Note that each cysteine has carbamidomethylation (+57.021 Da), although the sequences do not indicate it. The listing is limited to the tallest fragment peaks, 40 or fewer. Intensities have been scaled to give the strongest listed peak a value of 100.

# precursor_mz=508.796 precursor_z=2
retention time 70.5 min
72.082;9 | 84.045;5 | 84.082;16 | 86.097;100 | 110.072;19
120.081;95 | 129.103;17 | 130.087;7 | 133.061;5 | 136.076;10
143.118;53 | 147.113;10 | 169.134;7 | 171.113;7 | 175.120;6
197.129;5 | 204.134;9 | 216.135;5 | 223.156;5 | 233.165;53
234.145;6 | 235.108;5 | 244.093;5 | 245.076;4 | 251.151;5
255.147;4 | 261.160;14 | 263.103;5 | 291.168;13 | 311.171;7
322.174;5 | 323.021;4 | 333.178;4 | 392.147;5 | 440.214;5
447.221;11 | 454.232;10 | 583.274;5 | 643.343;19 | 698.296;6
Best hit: FILPVNEGK (confidence 0.99)
Mods: none | Chemical formula: C48H77N11O13 | Explained intensity: 69% | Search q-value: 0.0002 | Protein's organism: Homo sapiens | Observed mass: 1015.577 Da | Order not fixed by the main ion series: F1-I2, P4-V5
Assignments: {"Imm-V": 72.082, "Imm-E-H2O": 84.045, "Imm-K-NH3": 84.082, "Imm-L/I": 86.097, "Imm-F": 120.081, "y1-H2O+": 129.103, "y1-NH3+": 130.087, "y1+": 147.113, "int(PV-CO)": 169.134, "int(PV)": 197.129, "y2+": 204.134, "a2+": 233.165, "int(NE)": 244.093, "b2+": 261.160, "int(PVN)": 311.171, "y6++": 322.174, "y3+": 333.178, "int(PVNE)": 440.214, "y4+": 447.221, "y6+": 643.343}

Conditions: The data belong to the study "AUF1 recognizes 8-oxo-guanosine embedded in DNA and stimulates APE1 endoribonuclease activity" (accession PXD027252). Organism(s): Homo sapiens. Digestion enzyme: trypsin. Fragmentation by HCD; spectra measured on Q Exactive.